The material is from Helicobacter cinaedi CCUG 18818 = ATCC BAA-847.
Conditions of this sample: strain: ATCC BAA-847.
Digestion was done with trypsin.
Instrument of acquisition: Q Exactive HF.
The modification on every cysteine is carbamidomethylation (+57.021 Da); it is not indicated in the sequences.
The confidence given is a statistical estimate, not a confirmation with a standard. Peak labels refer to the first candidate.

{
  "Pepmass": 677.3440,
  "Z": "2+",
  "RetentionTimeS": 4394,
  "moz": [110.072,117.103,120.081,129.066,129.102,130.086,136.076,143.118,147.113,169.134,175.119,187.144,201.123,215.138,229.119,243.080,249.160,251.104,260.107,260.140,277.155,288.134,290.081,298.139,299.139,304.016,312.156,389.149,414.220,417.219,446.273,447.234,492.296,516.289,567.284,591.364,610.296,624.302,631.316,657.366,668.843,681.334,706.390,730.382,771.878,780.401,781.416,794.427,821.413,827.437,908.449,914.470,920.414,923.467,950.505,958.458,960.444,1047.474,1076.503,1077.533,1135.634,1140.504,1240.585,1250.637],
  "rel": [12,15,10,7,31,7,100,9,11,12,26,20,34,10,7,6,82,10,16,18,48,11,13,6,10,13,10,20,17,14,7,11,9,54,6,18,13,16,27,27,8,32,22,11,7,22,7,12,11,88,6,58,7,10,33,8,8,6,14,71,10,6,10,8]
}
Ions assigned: 129.066 = GA internal; 136.076 = immonium Y; 175.119 = y1; 249.160 = a2; 251.104 = YS internal; 277.155 = b2; 312.156 = PVD internal; 414.220 = y8 2+; 417.219 = y4; 516.289 = y5; 624.302 = b5; 631.316 = y6; 730.382 = y7; 827.437 = y8; 914.470 = y9; 1077.533 = y10; 1240.585 = y11
Peptide matches:
#1 IYYSPVDVGANR 0.99
PTMs: none
Formula: C61H92N16O19
Theoretical neutral mass: 1352.6725 Da
Precursor mass error: +0.7 ppm
Intensity explained: 51%
Backbone bonds with an ion: 9 of 11